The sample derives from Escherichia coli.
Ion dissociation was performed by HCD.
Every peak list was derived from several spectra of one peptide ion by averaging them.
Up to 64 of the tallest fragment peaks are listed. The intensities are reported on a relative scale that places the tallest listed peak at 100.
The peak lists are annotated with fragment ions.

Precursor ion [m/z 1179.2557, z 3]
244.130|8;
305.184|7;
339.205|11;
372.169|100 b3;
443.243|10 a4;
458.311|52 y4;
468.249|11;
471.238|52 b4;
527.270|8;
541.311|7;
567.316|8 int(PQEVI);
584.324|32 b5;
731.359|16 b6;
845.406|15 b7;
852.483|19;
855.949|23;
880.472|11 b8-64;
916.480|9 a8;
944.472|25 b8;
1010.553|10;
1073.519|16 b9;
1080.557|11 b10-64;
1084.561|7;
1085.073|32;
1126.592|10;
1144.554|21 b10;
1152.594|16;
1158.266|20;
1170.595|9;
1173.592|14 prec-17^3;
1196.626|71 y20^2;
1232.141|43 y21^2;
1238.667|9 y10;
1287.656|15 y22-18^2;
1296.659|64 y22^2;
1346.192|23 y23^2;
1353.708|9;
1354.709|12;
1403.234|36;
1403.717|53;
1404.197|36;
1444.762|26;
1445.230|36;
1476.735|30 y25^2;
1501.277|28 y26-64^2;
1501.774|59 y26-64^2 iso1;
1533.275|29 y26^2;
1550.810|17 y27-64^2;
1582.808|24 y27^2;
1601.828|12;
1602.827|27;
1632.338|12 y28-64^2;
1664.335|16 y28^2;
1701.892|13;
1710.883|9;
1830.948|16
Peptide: AHYVLM[Oxidation]NVEAPQEVIDELETTFRFNDAVIR (0.90)
PTMs: oxidation on M6; Bonds covered: 11 of 29; Protein: Small ribosomal subunit protein bS6 (rpsF, P02358); Protein's organism: Escherichia coli; Stretches of unproven order: A1-H2, P11-T20, T21-D26, A27-R30